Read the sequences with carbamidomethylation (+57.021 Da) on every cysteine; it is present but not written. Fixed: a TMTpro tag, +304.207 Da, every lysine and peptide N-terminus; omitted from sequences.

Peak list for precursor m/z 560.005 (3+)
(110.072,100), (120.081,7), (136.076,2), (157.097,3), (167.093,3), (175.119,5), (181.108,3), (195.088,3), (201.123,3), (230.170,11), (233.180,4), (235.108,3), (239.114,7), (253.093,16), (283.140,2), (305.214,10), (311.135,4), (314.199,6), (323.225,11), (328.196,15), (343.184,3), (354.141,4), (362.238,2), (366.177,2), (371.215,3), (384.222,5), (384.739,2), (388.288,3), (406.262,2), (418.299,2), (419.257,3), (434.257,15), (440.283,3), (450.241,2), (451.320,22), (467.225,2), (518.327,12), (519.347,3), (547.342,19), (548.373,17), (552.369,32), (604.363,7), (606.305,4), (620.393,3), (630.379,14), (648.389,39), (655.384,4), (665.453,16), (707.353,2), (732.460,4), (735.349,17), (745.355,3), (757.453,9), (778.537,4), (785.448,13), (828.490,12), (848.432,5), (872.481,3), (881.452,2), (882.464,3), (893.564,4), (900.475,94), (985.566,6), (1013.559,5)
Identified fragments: 451.320 is y1 +K | 552.369 is y2 +T | 665.453 is y3 +I | 778.537 is y4 +I | 893.564 is y5 +D | 434.257 is b1 +E | 547.342 is b2 +L | 648.389 is b3 +T | 785.448 is b4 +H | 900.475 is b5 +D | 1013.559 is b6 +I | 630.379 is b3-H2O | 384.222 is b4-H2O++ | 882.464 is b5-H2O | 406.262 is a1 | 519.347 is a2 | 620.393 is a3 | 757.453 is a4 | 872.481 is a5 | 985.566 is a6 | 239.114 is TH internal | 253.093 is HD internal | 354.141 is THD internal | 366.177 is HDI internal | 467.225 is LTHD internal | 110.072 is immonium H | 305.214 is cleaved tag
Best match: ELTHDIITK [99%]
Molecular formula: C63[13C]14H130N14[15N]4O22; Monoisotopic mass: 1676.9958 Da; Explained intensity: 69%; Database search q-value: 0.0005; Protein's organism: Homo sapiens

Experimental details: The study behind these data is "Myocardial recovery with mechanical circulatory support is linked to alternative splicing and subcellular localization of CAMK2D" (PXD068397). Source species: Homo sapiens. For digestion, trypsin was used. Acquisition instrument: Q Exactive HF-X. Processing: isotope clusters collapsed and converted to charge 1; other peaks left as measured.